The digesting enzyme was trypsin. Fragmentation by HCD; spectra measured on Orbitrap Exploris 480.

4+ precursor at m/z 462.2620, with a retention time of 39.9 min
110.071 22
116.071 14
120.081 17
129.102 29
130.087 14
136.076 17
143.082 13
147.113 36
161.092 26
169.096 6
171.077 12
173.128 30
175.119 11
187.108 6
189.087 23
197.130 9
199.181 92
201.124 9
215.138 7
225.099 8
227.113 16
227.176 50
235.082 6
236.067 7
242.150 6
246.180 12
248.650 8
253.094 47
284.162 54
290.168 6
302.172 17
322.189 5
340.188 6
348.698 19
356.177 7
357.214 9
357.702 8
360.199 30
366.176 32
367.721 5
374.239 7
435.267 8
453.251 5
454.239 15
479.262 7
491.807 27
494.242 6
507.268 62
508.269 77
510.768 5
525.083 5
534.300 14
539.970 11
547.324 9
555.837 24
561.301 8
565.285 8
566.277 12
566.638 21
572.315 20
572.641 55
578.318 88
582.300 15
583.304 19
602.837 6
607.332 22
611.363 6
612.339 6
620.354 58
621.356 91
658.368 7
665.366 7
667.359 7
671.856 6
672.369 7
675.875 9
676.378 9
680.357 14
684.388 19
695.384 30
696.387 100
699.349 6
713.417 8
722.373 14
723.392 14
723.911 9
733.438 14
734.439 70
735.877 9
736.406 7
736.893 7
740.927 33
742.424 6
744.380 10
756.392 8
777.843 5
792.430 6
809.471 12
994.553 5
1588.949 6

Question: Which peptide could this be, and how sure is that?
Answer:
1. IDHLQEQLRPLEQVK (prob. 0.99)

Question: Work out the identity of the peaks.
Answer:
- 110.07: H immonium
- 129.10: y1-H2O
- 130.09: y1-NH3
- 147.11: y1
- 201.12: a2
- 246.18: y2
- 340.19: internal PLE
- 348.70: y6-NH3++
- 357.21: y6++
- 366.18: b3
- 374.24: y3
- 435.27: y7++
- 479.26: b4
- 491.81: y8++
- 539.97: y13+++
- 547.32: y9-NH3++
- 555.84: y9++
- 578.32: y14+++
- 620.35: y10++
- 672.37: b11++
- 675.88: y11-NH3++
- 676.38: y11-NH3++ iso1
- 684.39: y11++
- 696.39: y6-NH3
- 713.42: y6
- 736.89: b12++
- 740.93: y12++
- 809.47: y13++
Further peaks fit a co-eluting peptide: STLLFGQR, 2+, precursor 461.26. Ions: y1 175.12, b2 189.09, b3 302.17, y3 360.20, y4 507.27, y6 733.44